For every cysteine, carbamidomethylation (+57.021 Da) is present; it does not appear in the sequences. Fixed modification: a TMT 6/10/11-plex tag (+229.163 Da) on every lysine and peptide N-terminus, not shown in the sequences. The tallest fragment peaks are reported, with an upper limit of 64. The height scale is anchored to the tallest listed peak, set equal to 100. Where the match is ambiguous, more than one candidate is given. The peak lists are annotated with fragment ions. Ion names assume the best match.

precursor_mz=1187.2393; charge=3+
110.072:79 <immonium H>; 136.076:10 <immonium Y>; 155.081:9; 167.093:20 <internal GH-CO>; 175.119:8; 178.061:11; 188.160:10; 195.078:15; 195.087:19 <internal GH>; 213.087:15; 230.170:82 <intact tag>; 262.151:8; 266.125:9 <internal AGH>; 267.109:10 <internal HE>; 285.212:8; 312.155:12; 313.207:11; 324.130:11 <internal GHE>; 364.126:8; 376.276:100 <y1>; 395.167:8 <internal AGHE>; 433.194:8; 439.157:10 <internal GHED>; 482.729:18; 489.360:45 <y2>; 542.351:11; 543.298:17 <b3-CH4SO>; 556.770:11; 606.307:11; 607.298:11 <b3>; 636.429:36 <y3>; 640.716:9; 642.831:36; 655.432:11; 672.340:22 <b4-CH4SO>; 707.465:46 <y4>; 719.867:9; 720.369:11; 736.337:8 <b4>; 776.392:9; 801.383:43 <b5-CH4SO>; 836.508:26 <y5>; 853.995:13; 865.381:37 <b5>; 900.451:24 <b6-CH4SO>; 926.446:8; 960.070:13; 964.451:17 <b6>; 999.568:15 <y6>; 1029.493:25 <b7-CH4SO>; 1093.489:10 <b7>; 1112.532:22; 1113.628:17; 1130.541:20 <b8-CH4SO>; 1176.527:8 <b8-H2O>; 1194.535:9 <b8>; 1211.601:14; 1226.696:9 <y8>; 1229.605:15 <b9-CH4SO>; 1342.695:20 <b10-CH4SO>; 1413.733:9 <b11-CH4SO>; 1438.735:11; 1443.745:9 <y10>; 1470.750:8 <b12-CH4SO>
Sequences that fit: {"M(+15.99)TEEEVETVLAGHEDSNGCINYEAFLK": "99%"}
Molecular formula: C147[13C]8H241N35[15N]2O54S2 | Calculated monoisotopic mass: 3558.6900 Da | Precursor mass error: +1.7 ppm | Cleavages seen: 14 of 26 | Protein: Myosin light chain 6B (Myl6b, Q8CI43) | Organism: Mus musculus | Neutral mass: 3558.696 Da | Residues whose order the peaks leave open: M1-E3, V9-N17, G18-C19, I20-N21

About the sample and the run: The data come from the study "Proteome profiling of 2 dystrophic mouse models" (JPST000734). The sample originates from Mus musculus. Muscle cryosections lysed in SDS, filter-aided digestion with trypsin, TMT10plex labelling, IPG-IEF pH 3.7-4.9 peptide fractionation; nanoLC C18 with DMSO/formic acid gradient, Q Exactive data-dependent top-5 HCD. Sample conditions: strain: C57BL/6 background; material: tibialis anterior muscle; health: mixed: healthy and Duchenne muscular dystrophy models; time: 80 weeks of age; multiplexed genotypes: wild type, mdx, mdx52 (3 mice each); fraction: IEF fraction 21. The protein sample was treated with trypsin for digestion. Fragment spectra were generated by HCD and measured on Q Exactive.